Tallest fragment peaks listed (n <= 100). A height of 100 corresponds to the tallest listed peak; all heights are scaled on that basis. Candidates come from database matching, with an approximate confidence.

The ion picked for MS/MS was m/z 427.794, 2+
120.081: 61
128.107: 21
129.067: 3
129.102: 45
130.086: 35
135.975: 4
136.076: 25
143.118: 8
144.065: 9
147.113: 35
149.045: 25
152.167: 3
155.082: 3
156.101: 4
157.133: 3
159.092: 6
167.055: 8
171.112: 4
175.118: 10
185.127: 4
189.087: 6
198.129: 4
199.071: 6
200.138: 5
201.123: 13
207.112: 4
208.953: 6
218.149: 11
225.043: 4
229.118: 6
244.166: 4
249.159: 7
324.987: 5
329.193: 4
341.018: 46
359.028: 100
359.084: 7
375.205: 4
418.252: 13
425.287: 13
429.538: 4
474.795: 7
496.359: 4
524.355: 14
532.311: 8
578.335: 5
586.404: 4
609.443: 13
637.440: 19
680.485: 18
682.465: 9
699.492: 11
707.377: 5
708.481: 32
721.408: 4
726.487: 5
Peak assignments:
m/z 147.113: y(1) +K
m/z 218.149: y(2) +A
m/z 726.487: y(7)
m/z 200.138: b(2) +KA
m/z 524.355: b(5) +KVP
m/z 637.440: b(6) +L
m/z 708.481: b(7) +A
m/z 129.102: y(1)-H2O
m/z 130.086: y(1)-NH3
m/z 201.123: y(2)-NH3
m/z 496.359: a(5)
m/z 609.443: a(6)
m/z 680.485: a(7)
Candidate peptides:
  KAKVPLAK - 90%
Mods: none
Elemental formula: C40H75N11O9
Explained intensity: 33%
Bonds covered: 5 of 7
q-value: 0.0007
Precursor neutral mass: 853.573 Da

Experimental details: Species sampled: Arabidopsis thaliana. The proteins were cleaved with trypsin. Spectra from Orbitrap Exploris 480, fragmentation method HCD.